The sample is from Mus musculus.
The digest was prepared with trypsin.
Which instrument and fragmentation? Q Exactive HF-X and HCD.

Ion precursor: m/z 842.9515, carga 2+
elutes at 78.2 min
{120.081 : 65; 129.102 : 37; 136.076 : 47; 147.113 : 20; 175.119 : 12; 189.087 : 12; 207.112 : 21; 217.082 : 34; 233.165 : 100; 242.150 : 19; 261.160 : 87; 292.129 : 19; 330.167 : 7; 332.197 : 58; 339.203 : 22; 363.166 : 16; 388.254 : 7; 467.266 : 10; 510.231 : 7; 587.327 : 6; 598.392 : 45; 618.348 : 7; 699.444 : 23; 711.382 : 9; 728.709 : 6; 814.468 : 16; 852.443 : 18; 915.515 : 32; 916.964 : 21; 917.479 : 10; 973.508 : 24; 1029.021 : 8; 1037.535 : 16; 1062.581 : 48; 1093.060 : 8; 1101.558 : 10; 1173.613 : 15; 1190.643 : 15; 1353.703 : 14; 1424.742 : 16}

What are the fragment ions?
120.081 (F immonium), 129.102 (y1-H2O), 136.076 (Y immonium), 147.113 (y1), 189.087 (internal TD-CO), 217.082 (internal TD), 233.165 (a2), 242.150 (internal LQ), 261.160 (b2), 292.129 (internal YQ), 332.197 (b3), 339.203 (internal PLQ), 363.166 (internal AYQ), 388.254 (y3), 510.231 (internal AYQF), 598.392 (y5), 699.444 (y6), 814.468 (y7), 915.515 (y8), 1062.581 (y9), 1173.613 (y10-NH3), 1190.643 (y10), 1353.703 (y11), 1424.742 (y12)

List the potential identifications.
{"FIAYQFTDTPLQIK": "99%"}

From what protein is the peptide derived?
Transcription elongation factor SPT5 (Supt5h, O55201), residues 198 to 211; the same sequence is also encoded elsewhere (other genes: 1).

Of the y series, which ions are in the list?
y1, y3, y5, y6, y7, y8, y9, y10, y11 and y12.

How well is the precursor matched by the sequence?
With a calculated m/z of 842.9509, the error comes to +0.7 ppm.

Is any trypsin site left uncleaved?
None were missed.